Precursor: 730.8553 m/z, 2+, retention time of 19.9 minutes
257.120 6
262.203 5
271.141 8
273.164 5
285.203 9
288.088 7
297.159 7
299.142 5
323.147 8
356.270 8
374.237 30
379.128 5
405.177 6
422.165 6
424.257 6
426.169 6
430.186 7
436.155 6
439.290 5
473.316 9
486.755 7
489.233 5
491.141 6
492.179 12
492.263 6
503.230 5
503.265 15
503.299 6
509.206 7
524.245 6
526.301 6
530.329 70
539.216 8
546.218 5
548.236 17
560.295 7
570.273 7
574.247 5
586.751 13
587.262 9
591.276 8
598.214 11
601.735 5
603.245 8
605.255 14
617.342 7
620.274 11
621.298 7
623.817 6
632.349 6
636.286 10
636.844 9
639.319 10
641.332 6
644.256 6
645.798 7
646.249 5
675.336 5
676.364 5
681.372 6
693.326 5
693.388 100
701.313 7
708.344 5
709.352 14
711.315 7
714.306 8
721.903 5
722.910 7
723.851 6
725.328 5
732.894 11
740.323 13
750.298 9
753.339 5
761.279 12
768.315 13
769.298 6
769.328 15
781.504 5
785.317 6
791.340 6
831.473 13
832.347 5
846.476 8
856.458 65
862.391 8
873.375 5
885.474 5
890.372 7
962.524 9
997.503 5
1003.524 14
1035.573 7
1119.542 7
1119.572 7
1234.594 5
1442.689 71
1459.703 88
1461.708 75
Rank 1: GLGDDFYYGVNLK
Est. probability: 99%
Precursor error: -1.6 ppm; Explained intensity: 30%; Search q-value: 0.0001; Protein: Uncharacterized protein (Amuc_0368, B2UN01); Residues: 269-281; Neutral mass: 1459.696 Da
Peaks accounted for: 271.14 (int GVN), 374.24 (y3), 473.32 (y4), 530.33 (y5), 605.26 (b6), 645.80 (y11²⁺), 676.36 (y6-NH3), 693.39 (y6), 740.32 (a7), 750.30 (b7-H2O), 768.32 (b7), 856.46 (y7), 1003.52 (y8)

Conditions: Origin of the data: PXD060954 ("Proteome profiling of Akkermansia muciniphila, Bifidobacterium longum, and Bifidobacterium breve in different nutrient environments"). Organism of origin: Akkermansia muciniphila ATCC BAA-835. The sample: strain: ATCC BAA-835; treatment: monoculture; medium: BHI base medium; material: cell pellet; time: 24 h. Digestion protease: trypsin. Spectrometer: timsTOF Pro.